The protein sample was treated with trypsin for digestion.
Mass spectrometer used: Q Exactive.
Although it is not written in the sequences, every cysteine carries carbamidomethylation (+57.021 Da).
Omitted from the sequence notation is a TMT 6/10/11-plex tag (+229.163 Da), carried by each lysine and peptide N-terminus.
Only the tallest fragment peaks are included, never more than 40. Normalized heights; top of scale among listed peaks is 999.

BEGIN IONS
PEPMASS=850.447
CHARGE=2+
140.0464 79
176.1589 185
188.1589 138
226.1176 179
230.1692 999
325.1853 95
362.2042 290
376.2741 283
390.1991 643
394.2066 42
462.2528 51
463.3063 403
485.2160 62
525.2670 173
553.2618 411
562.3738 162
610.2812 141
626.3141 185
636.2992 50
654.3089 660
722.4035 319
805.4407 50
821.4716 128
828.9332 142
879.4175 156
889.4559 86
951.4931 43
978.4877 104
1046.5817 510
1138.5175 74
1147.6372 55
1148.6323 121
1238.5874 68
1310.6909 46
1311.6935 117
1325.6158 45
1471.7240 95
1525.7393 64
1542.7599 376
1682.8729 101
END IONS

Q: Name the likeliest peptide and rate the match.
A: CYTPQVCVSK
Reliability: very high
Lower-ranked matches: nothing close

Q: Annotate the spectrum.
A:
y1: 376.2741
y2: 463.3063
y3: 562.3738
y4: 722.4035
y5: 821.4716
y7: 1046.5817
y8: 1147.6372
y9: 1310.6909
b1: 390.1991
b2: 553.2618
b3: 654.3089
b5: 879.4175
b6: 978.4877
b7: 1138.5175
b3-H2O: 636.2992
a1: 362.2042
a2: 525.2670
a3: 626.3141
internal PQ: 226.1176
internal PQV: 325.1853
internal PQVC: 485.2160
cleaved tag: 230.1692